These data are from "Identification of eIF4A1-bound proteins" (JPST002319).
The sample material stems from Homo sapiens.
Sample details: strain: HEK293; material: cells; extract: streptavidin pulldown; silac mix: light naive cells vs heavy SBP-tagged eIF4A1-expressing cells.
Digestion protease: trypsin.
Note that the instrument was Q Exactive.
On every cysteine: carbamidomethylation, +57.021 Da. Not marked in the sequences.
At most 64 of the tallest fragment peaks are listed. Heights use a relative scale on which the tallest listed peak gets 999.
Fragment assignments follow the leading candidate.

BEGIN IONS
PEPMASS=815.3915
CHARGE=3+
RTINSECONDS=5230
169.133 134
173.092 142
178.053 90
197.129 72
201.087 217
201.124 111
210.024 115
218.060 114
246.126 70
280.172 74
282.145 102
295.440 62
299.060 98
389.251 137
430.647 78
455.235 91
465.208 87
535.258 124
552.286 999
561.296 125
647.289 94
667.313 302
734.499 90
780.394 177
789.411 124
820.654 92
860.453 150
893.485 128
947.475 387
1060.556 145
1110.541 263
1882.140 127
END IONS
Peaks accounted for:
ion	m/z
a2	173.092
b2	201.087
internal GC	218.060
b3-H2O	282.145
y4	455.235
y5-NH3	535.258
y5	552.286
y6	667.313
y7	780.394
y8	893.485
y10	1110.541
Rank 1: EAVYTMGLNGGQLGCLLDPNGEK[Label:13C(6)15N(2)]
Estimated probability: 90%
Elemental formula: C97[13C]6H166N26[15N]2O36S2
From protein: Inhibitor of Bruton tyrosine kinase (IBTK, Q9P2D0)
Position in protein: 302-324
Measured neutral mass: 2443.153 Da